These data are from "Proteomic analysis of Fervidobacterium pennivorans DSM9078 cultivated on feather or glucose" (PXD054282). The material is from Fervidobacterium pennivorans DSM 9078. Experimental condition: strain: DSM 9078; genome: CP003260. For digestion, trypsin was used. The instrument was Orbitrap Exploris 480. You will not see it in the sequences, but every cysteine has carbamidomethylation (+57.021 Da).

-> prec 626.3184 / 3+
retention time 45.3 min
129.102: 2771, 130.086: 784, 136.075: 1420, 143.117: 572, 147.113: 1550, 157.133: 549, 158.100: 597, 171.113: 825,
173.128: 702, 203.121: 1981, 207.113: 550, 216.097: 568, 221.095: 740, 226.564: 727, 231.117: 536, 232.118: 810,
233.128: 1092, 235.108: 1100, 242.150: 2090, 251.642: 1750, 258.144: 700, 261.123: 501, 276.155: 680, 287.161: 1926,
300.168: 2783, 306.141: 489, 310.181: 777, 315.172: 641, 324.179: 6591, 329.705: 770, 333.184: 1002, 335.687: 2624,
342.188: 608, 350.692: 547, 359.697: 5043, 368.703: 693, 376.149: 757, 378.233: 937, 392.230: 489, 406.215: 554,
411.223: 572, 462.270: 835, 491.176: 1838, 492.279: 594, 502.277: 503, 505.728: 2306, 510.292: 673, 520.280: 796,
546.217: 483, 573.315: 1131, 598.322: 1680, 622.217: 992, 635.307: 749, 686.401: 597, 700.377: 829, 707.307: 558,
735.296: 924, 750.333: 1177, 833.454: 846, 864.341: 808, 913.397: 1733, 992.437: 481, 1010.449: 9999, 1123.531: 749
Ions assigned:
147.113  y1 +K
368.703  y6++
833.454  y7 +P
231.117  b2 +MV
129.102  y1-H2O
130.086  y1-NH3
359.697  y6-H2O++
1123.531  b10-H2O
203.121  a2
Suggested sequence: MVLNNTELEPSKNM[+15.9949]LK
Chance of being right: 90%
Also possible: none in contention
Modified residues: oxidation on M14 | Elemental formula: C79H137N21O27S2 | Mass error: -5.3 ppm | Matched intensity: 18% | Bonds covered: 4 of 15 | Source protein: Monosaccharide ABC transporter ATP-binding protein, CUT2 family (Ferpe_0156, H9U9W6) | Measured neutral mass: 1875.933 Da | Order taken from the database: M1-V2, L3-E9, S11-L15